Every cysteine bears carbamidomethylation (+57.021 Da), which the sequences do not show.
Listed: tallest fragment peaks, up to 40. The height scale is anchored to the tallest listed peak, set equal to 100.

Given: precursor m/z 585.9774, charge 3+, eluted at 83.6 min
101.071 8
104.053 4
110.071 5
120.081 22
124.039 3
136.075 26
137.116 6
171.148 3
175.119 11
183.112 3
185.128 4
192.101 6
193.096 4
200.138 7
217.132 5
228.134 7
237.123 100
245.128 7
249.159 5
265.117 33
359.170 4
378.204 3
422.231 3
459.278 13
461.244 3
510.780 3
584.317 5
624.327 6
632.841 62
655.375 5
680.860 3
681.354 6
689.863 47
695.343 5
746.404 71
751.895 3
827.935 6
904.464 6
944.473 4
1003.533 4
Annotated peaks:
| m/z | ion |
|---|---|
| 101.071 | Imm-Q |
| 120.081 | Imm-F |
| 136.075 | Imm-Y |
| 175.119 | y1 |
| 200.138 | internal IN-28 |
| 217.132 | internal PF-28 |
| 228.134 | internal IN |
| 237.123 | a2 |
| 245.128 | internal PF |
| 265.117 | b2 |
| 359.170 | internal NPF |
| 378.204 | b3 |
| 459.278 | y3 |
| 461.244 | y7^2+ |
| 510.780 | y8^2+ |
| 584.317 | y9^2+ |
| 624.327 | y10-17^2+ |
| 632.841 | y10^2+ |
| 680.860 | y11-18^2+ |
| 681.354 | y11-17^2+ |
| 689.863 | y11^2+ |
| 746.404 | y12^2+ |
| 827.935 | y13^2+ |
| 1003.533 | y8-17 |
Proposed sequence: TYINPFVSFLDQRR, tentative, 50%; else TYINPFVSFIDQRR, tentative, 50%

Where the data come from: Source organism: Homo sapiens. The sample: extract: whole proteome; method: triplex SILAC (light/medium/heavy), basic reversed-phase fractionation, Q Exactive; silac mix: light lenalidomide 1 uM, medium lenalidomide 10 uM, heavy DMSO; fraction: 08. Digestion: trypsin. The technique used to fragment the peptides was HCD.